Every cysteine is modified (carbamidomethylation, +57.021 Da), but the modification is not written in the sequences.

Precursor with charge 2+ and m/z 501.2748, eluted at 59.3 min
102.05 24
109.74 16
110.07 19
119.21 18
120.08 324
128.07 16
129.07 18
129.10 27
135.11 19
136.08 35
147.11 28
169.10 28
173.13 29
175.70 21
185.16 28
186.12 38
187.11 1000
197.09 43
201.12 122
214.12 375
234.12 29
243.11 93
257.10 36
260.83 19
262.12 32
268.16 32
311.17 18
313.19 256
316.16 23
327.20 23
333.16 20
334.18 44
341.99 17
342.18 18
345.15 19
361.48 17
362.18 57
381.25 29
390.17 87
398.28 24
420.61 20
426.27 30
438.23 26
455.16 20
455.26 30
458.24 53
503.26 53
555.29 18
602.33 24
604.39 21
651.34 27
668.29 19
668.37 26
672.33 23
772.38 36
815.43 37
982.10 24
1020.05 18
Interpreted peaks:
y2 +PA	187.11
y3 +F	334.18
b2 +VN	214.12
b3 +V	313.19
b4 +I	426.27
b7 +GAN	668.37
b8 +F	815.43
y2-H2O	169.10
y3-H2O	316.16
y7-NH3	672.33
b2-NH3	197.09
b7-NH3	651.34
a2	186.12
a4	398.28
GA internal	129.07
NF-CO internal	234.12
GAN internal	243.11
NF internal	262.12
NVI internal	327.20
ANF internal	333.16
GANF internal	390.17
imm. F	120.08
Likeliest peptide: VNVIGANFPA
ID confidence: firm
Formula: C46H72N12O13; Calculated monoisotopic mass: 1000.5342 Da; Matched intensity: 72%; Bond coverage: 5 of 9; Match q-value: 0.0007; Neutral mass: 1000.535 Da; Residues the ladder does not order: V1-N2, G5-N7, P9-A10

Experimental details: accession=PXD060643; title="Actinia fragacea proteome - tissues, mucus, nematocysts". Derived from Actinia fragacea. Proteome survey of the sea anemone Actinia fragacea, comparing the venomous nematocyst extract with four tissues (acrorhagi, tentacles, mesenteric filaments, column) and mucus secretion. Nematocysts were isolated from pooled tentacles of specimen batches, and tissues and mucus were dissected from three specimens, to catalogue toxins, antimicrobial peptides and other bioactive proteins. The sample: extract: SDT buffer protein extract, trypsin digest. Protein digestion was performed with trypsin. The instrument used was Q Exactive HF.